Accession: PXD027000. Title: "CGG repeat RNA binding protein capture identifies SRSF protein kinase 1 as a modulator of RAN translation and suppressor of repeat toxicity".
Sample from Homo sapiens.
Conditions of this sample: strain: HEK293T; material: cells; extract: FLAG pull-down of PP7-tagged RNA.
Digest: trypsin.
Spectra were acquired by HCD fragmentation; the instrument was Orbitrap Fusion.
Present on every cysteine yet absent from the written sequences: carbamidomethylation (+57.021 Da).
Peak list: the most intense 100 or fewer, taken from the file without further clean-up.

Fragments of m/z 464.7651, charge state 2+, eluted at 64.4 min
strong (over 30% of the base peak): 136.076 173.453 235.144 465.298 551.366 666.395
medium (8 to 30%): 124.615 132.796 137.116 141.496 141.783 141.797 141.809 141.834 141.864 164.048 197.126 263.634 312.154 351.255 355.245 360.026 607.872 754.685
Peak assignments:
355.245 y3
551.366 y5
666.395 y6
137.116 y1-H2O
235.144 a2
312.154 internal VDP
136.076 imm(Y)
Best match: YVDPVISK(+8), probability 0.70